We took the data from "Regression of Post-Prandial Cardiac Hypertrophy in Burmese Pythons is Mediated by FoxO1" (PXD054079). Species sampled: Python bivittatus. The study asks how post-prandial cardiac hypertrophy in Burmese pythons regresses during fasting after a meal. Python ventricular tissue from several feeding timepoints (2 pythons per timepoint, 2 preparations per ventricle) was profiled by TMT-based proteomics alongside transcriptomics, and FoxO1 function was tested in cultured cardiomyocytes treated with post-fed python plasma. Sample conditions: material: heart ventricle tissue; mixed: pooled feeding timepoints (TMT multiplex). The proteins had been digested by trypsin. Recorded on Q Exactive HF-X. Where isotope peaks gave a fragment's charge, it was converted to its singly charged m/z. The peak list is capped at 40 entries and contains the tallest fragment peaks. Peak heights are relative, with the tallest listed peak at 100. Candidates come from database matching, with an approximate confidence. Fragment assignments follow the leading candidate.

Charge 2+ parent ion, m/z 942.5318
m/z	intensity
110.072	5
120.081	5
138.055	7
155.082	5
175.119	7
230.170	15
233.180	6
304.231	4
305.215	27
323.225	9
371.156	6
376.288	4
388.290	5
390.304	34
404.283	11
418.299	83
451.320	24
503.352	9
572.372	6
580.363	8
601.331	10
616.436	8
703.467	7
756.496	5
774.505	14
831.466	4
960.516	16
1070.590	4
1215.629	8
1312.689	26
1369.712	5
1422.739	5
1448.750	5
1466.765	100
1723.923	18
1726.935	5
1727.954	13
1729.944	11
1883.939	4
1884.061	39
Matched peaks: 1466.765 = y_14, 418.299 = b_1, 1884.061 = precursor, 390.304 = a_1, 305.215 = cleaved tag, 1312.689 = y_12, 960.516 = y_8, 601.331 = y_5, 1215.629 = y_11, 175.119 = y_1, 572.372 = b_3, 1369.712 = y_13, 1448.750 = y_14-H2O, 155.082 = int(PG)
Candidates:
  [TMTpro]-LPGPPGTPYVPEISR	almost certain, 99%
Modifications: a TMTpro tag on the N-terminus
Calculated mass: 1883.0477 Da
Precursor error: +0.7 ppm
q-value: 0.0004
Protein match: Titin (TTN, A0A9F5I8Y1)